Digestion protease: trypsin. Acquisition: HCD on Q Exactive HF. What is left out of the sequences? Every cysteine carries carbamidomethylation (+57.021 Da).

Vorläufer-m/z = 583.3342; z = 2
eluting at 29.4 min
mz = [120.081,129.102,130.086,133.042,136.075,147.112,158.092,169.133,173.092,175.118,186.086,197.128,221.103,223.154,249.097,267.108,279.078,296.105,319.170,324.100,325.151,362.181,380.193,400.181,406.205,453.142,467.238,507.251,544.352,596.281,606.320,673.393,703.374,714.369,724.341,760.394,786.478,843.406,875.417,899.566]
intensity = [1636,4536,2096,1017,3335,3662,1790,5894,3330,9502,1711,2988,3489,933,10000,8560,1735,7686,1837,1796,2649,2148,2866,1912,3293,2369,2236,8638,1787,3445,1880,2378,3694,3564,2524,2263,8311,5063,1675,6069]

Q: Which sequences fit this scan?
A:
* EHILEQLKR - near certain

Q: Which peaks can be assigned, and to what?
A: b2-18 (249.097), y1 (175.118), b2 (267.108), y6 (786.478), y7 (899.566), b3 (380.193), y5 (673.393), b3-18 (362.181), y1-17 (158.092), y4 (544.352)

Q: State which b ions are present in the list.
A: b2 and b3.

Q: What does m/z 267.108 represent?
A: The peak at m/z 267.108 belongs to b2, i.e. the first 2 residues (EH), charge 1+.

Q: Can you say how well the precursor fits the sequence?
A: That is an error of -6.6 ppm, since the calculated m/z is 583.3380.